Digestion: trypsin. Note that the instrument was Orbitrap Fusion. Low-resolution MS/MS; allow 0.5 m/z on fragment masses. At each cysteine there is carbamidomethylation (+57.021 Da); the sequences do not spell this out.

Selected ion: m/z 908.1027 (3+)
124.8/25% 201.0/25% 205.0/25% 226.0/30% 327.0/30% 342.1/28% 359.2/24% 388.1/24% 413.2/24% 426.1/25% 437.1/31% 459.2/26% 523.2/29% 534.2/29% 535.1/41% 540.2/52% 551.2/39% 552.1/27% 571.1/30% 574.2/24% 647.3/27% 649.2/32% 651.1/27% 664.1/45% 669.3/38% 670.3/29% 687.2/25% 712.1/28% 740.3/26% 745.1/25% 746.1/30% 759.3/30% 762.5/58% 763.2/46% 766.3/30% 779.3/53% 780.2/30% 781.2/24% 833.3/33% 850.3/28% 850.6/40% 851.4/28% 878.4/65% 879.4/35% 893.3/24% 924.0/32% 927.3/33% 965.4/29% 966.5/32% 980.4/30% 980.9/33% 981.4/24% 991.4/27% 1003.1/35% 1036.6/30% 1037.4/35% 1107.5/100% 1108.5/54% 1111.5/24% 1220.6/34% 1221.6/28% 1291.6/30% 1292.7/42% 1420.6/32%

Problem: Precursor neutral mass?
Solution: Evaluating 3 × (m/z − 1.00728) gives 2721.286 Da.

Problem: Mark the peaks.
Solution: 388.1 [y3 +LKK], 459.2 [y4 +A], 574.2 [y5 +D], 687.2 [y6 +I], 850.6 [y7 +Y], 965.4 [y8 +D], 1036.6 [y9 +A], 1107.5 [y10 +A], 1220.6 [y11 +I], 1291.6 [y12 +A], 1420.6 [y13 +E], 980.9 [y18²⁺], 205.0 [b2 +GM(ox)], 763.2 [b7], 745.1 [b7-H2O], 1108.5 [y10 isotope], 1221.6 [y11 isotope]

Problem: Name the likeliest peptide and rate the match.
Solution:
#1 GM(ox)DDQAEPQTNVEAIAADYIDALKK | confident

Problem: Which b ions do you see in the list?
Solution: b2 and b7.

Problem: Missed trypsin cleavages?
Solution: Cleavage was missed after K24, for a total of 1.

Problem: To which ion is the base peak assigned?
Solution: m/z 1107.5, ion y10, the last 10 residues (AADYIDALKK), charge 1+.